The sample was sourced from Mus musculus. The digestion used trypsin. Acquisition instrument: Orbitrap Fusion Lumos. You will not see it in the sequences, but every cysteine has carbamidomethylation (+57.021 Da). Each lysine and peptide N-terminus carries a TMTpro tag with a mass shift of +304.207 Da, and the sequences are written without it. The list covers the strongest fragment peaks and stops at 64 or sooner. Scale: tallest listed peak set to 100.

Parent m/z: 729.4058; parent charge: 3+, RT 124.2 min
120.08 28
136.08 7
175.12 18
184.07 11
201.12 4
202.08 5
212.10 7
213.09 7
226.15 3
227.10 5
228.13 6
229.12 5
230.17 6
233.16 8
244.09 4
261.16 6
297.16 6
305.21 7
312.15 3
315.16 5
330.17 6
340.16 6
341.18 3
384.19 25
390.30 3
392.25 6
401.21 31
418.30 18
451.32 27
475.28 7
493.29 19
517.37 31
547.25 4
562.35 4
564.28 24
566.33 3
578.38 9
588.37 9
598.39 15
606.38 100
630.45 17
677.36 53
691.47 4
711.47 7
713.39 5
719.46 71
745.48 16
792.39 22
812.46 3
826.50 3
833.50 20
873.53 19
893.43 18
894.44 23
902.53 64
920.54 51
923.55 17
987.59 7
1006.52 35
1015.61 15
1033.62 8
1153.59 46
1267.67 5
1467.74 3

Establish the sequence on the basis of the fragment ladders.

A precursor at m/z 729.4058 with charge 3+ means a neutral mass of 2185.196 Da.

y series, read from the C-terminus, beginning at water plus a proton (19.018):
y1 175.12: +156.10 = R
y3 401.21: +226.09 = a gap (could be E + P, in either order)
y4 564.28: +163.07 = Y
y5 677.36: +113.08 = L/I
y6 792.39: +115.03 = D
y7 893.43: +101.04 = T
y8 1006.52: +113.09 = L/I
y9 1153.59: +147.07 = F
y ion 1467.74: +314.15 = a gap (could be Q + W, in either order)
Delta (MH+ - last y): 718.46 = an unassigned stretch

b-ion ladder, read starting at the N-terminus, from a single proton (1.007):
b1 392.25: +391.24 = S with the terminal +304.21
b2 493.29: +101.04 = T
b3 606.38: +113.09 = L/I
b4 719.46: +113.08 = L/I
b5 833.50: +114.04 = N
b6 920.54: +87.04 = S
b7 1033.62: +113.08 = L/I

Partial sequence: STLLNSLFLTDLY[226.09]R. Mass does not tell L from I, so L stands for either.

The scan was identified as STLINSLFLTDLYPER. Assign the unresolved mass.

PE weighs 226.095, for the gap of 226.09.
Its calculated mass is 2185.196 Da, and the precursor gives 2185.196.

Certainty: 99%
Labelled peaks: Imm-F = 120.08; Imm-Y = 136.08; y1 = 175.12; NS-H2O internal = 184.07; SL internal = 201.12; NS internal = 202.08; PE internal = 227.10; IN internal = 228.13; DL internal = 229.12; LF-CO internal = 233.16; LF internal = 261.16; INS-H2O internal = 297.16; whole tag = 305.21; LTD-H2O internal = 312.15; INS internal = 315.16; LTD internal = 330.17; y3-NH3 = 384.19; b1 = 392.25; y3 = 401.21; b2-H2O = 475.28; b2 = 493.29; y4-NH3 = 547.25; y4 = 564.28; a3 = 578.38; b3-H2O = 588.37; b3 = 606.38; y5 = 677.36; a4 = 691.47; b4 = 719.46; y6 = 792.39; b5 = 833.50; y7 = 893.43; b6-H2O = 902.53; b6 = 920.54; y8 = 1006.52; b7-H2O = 1015.61; b7 = 1033.62; y9 = 1153.59; y12 = 1467.74